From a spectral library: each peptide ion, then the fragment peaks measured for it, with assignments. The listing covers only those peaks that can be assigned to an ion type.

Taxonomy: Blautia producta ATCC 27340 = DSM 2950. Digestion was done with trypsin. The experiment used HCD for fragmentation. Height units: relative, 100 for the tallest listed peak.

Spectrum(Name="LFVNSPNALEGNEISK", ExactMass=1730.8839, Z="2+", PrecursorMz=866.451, peakList=[(102.055, 17, "immonium E"), (120.080, 36, "immonium F"), (129.102, 21, "y1-H2O"), (130.085, 7, "y1-NH3"), (147.112, 13, "y1"), (173.127, 9, "int IS-CO"), (186.123, 9, "int VN-CO"), (201.123, 21, "int IS"), (202.081, 12, "int NS"), (212.101, 7, "int PN"), (214.117, 11, "int VN"), (216.097, 5, "int NE-CO"), (217.117, 19, "y2-NH3"), (233.163, 60, "a2"), (234.143, 24, "y2"), (244.091, 7, "int NE"), (261.158, 85, "b2"), (283.139, 14, "int PNA"), (301.115, 5, "int EGN"), (301.149, 14, "int VNS"), (314.167, 19, "int ALE"), (347.225, 10, "y3"), (360.226, 9, "b3"), (396.222, 5, "int PNAL"), (474.272, 9, "b4"), (476.270, 7, "y4"), (525.265, 6, "int PNALE"), (561.300, 6, "b5"), (586.296, 23, "y11²⁺"), (620.803, 8, "y12-H2O²⁺"), (630.309, 5, "y6-NH3"), (647.335, 31, "y6"), (727.865, 8, "y14-NH3²⁺"), (758.365, 8, "y7-H2O"), (776.377, 36, "y7"), (889.454, 37, "y8"), (960.482, 12, "y9"), (1074.529, 13, "y10"), (1153.572, 6, "y11-H2O"), (1154.571, 11, "y11-NH3"), (1171.591, 100, "y11"), (1258.618, 25, "y12"), (1355.622, 12, "y13-NH3"), (1372.672, 35, "y13"), (1471.731, 6, "y14")])
Match confidence: 99%

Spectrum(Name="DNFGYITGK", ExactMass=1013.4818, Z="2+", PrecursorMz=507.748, peakList=[(120.080, 51, "immonium F"), (129.102, 32, "y1-H2O"), (130.086, 11, "y1-NH3"), (136.075, 38, "immonium Y"), (147.112, 24, "y1"), (159.076, 3, "int TG"), (186.123, 8, "y2-H2O"), (187.107, 5, "y2-NH3"), (187.143, 4, "int IT-CO"), (193.096, 3, "int GY-CO"), (197.128, 3, "int IT-H2O"), (201.122, 7, "y4-NH3²⁺"), (202.081, 22, "a2"), (204.133, 45, "y2"), (205.095, 5, "int FG"), (212.065, 20, "b2-H2O"), (213.050, 24, "b2-NH3"), (215.138, 10, "int IT"), (221.090, 5, "int GY"), (230.076, 71, "b2"), (249.159, 7, "int YI-CO"), (277.153, 4, "int YI"), (287.170, 7, "y3-H2O"), (305.180, 100, "y3"), (334.174, 6, "int GYI"), (360.118, 8, "b3-NH3"), (368.159, 14, "int FGY"), (400.255, 3, "y4-H2O"), (417.137, 21, "b4-NH3"), (418.263, 43, "y4"), (435.223, 7, "int GYIT"), (580.204, 3, "b5-NH3"), (581.327, 36, "y5"), (620.335, 4, "y6-H2O"), (638.346, 85, "y6"), (785.414, 49, "y7"), (882.423, 5, "y8-NH3")])
Match confidence: 99%

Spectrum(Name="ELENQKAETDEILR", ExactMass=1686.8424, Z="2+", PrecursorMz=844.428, peakList=[(102.054, 19, "a1"), (175.118, 24, "y1"), (215.138, 33, "a2"), (354.171, 22, "b3-H2O"), (530.330, 29, "y4"), (714.841, 18, "y12-NH3²⁺"), (746.396, 33, "y6"), (795.387, 20, "b7-H2O"), (835.427, 98, "prec-H2O²⁺"), (875.445, 42, "y7"), (946.486, 100, "y8"), (1074.564, 61, "y9"), (1316.678, 21, "y11")])
Match confidence: 99%